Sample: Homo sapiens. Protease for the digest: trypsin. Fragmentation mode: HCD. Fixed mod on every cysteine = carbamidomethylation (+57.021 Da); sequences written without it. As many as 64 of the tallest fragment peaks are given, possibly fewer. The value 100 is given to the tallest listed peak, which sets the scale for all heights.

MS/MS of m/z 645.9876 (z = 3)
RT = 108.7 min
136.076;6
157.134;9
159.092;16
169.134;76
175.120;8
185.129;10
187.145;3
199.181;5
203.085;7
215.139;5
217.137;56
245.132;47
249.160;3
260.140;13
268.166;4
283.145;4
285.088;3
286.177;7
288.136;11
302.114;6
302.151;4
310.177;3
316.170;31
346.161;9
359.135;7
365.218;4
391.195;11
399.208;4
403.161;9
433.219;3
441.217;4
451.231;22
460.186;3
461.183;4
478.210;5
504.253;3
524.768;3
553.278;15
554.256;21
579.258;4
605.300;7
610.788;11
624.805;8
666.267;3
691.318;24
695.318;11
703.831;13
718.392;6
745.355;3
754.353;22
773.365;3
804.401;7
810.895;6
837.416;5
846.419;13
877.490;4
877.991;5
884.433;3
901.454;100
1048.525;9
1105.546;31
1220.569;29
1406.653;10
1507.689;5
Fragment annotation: immonium Y 136.08, AL-CO internal 157.13, immonium W 159.09, y1 175.12, AL internal 185.13, LT-CO internal 187.15, MA internal 203.09, LT internal 215.14, a2 217.14, b2 245.13, TW-CO internal 260.14, ALT-H2O internal 268.17, ALT internal 286.18, TW internal 288.14, WD internal 302.11, GFP internal 302.15, b3 316.17, y5 2+ 346.16, WDG internal 359.14, y3 391.20, TWD internal 403.16, y7 2+ 451.23, TWDG internal 460.19, y8 2+ 524.77, y9 2+ 553.28, y4 554.26, y10 2+ 610.79, y5 691.32, y11-NH3 2+ 695.32, y11 2+ 703.83, y12-H2O 2+ 745.36, y12 2+ 754.35, y6 804.40, y13 2+ 810.90, y14-H2O 2+ 837.42, y14 2+ 846.42, y7-NH3 884.43, y7 901.45, y8 1048.53, y9 1105.55, y10 1220.57, y11 1406.65, y12 1507.69
Match: LMALTWDGFPLHYSER [0.99]
Formula: C90H130N22O24S | Theoretical neutral mass: 1934.9349 Da | Matched intensity: 80% | Cleavages seen: 13 of 15 | Protein: DNA polymerase subunit gamma-1 (POLG, P54098) | Residues: 602-617 | Neutral mass: 1934.941 Da